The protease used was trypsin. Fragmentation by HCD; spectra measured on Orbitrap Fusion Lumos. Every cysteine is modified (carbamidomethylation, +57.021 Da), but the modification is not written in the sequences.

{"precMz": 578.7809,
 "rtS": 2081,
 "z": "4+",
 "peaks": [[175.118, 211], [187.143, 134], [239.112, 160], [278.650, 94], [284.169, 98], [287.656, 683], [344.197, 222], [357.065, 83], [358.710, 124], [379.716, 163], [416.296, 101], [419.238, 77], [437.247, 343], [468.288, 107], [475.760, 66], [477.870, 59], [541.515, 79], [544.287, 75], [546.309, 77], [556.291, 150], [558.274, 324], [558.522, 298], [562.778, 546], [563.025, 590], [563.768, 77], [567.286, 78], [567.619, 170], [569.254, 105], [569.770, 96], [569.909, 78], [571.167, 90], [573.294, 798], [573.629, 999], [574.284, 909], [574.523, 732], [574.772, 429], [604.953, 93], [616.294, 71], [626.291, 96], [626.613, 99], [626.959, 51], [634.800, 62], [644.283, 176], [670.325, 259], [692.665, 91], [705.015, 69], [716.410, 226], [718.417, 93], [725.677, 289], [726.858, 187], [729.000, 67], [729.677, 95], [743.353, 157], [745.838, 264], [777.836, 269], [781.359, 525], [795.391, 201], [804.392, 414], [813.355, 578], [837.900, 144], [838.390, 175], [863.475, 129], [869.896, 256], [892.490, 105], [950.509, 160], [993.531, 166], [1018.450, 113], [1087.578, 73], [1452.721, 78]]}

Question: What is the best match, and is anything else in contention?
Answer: HTVVHLACM[+15.9949]CHSFHYIKR
P(correct): 0.99

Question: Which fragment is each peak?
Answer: 175.118 (y1) | 239.112 (b2) | 278.650 (b5-H2O²⁺) | 287.656 (b5²⁺) | 344.197 (b6²⁺) | 358.710 (y5²⁺) | 379.716 (b7²⁺) | 416.296 (y3) | 419.238 (b4-H2O) | 437.247 (b4) | 475.760 (y7²⁺) | 544.287 (y8²⁺) | 556.291 (b5-H2O) | 562.778 (precursor-CH4SO⁴⁺) | 563.025 (precursor-CH4SO⁴⁺+i) | 574.523 (precursor-NH3⁴⁺) | 574.772 (precursor-NH3⁴⁺+i) | 716.410 (y5) | 725.677 (y17³⁺) | 745.838 (y11-CH4SO²⁺) | 777.836 (y11²⁺) | 781.359 (y12-CH4SO²⁺) | 813.355 (y12²⁺) | 837.900 (y13-CH4SO²⁺) | 863.475 (y6) | 869.896 (y13²⁺) | 950.509 (y7) | 1087.578 (y8)

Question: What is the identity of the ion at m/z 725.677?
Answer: The peak at m/z 725.677 is y17³⁺: the last 17 residues (TVVHLACMCHSFHYIKR), charge 3+.

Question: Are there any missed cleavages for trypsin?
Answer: After K17; 1 in total.